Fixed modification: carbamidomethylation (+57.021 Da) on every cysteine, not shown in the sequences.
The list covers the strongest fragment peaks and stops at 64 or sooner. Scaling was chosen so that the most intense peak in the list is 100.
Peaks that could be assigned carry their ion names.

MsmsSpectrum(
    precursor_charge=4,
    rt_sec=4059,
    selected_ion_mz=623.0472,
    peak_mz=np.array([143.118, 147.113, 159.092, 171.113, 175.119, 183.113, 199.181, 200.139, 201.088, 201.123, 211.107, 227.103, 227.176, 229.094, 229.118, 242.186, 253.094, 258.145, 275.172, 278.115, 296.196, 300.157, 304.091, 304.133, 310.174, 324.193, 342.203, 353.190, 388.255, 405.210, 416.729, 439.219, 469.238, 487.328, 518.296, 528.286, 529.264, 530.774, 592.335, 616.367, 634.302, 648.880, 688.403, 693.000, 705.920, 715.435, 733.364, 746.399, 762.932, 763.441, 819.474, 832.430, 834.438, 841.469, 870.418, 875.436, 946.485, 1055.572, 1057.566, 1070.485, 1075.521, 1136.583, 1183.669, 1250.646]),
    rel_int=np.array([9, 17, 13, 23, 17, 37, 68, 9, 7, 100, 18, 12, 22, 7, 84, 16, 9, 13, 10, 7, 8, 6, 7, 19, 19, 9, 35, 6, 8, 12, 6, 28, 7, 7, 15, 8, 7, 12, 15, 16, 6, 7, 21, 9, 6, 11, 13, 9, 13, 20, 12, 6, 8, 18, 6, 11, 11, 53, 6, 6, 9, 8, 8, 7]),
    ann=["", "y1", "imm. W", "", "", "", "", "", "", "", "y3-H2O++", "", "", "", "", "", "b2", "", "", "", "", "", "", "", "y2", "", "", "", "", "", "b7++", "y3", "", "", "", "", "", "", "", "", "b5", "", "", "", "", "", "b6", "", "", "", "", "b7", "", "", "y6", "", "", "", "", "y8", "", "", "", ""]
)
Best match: DHRPQVVWDSQAAEHFFEYK
Conf.: 90%
Modified residues: none; Calculated mass: 2488.1560 Da; Error: +1.5 ppm; Cleavages seen: 9 of 19; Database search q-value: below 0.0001; Protein: Chitinase domain-containing protein 1 (CHID1, Q5EAB4); Precursor neutral mass: 2488.160 Da; Order not shown by the fragments: D1-H2, R3-Q5, W8-A12, A13-E14, H15-F17
Likely interfering peptide: EVIDLIKPDQVEVIQK (3+, m/z 622.69): 229.118 [b2]; 275.172 [y2]; 342.203 [b3]; 388.255 [y3]; 616.367 [y5]; 715.435 [y6]; 1055.572 [y9]; 1183.669 [y10]

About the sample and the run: The material is from Bos taurus. Sample conditions: material: anterior pituitary; time: 21 weeks of age. The enzyme used for digestion was trypsin. Recorded with HCD fragmentation (instrument: Q Exactive HF).